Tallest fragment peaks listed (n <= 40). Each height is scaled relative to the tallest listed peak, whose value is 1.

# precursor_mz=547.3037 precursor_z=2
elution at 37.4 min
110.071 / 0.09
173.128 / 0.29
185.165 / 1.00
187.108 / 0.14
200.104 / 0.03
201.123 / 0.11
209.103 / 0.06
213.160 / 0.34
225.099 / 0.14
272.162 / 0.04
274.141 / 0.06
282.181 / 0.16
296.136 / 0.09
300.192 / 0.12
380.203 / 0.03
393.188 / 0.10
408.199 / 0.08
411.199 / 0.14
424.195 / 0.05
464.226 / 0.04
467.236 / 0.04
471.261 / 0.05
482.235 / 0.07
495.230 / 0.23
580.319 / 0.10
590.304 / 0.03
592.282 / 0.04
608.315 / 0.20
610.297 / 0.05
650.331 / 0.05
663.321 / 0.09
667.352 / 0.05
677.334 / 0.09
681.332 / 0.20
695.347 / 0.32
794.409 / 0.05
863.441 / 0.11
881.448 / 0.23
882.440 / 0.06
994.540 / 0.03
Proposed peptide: VLSIAQAHSPA
P(correct): 99%
Formula: C48H80N14O15; Precursor error: +0.1 ppm; Bonds covered: 9 of 10; Protein: Monocyte differentiation antigen CD14 (CD14, P08571); Position in protein: 174-184; Observed mass: 1092.593 Da; Stretches of unproven order: P10-A11
Peak annotations: y_2 187.11, y_3 274.14, y_4 411.20, y_5 482.24, y_6 610.30, y_7 681.33, y_8 794.41, y_9 881.45, y_10 994.54, b_2 213.16, b_3 300.19, y_4-H2O 393.19, y_5-H2O 464.23, y_6-H2O 592.28, y_7-H2O 663.32, y_9-H2O 863.44, b_3-H2O 282.18, a_2 185.17, internal LS-CO 173.13, internal AQ 200.10, internal LS 201.12, internal AH 209.10, internal HS 225.10, internal SIA 272.16, internal AHS 296.14, internal AQAH 408.20, internal QAHS 424.20, immonium H 110.07

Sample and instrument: This sample is of Homo sapiens origin. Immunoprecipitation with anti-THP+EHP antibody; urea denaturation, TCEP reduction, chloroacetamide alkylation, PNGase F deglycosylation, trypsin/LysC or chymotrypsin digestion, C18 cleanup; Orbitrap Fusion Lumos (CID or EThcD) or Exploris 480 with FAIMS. The sample: material: urine; method: Orbitrap Exploris 480, FAIMS 3 compensation voltages, 180 min gradient. The peptides result from digestion with trypsin. Ion dissociation was performed by HCD.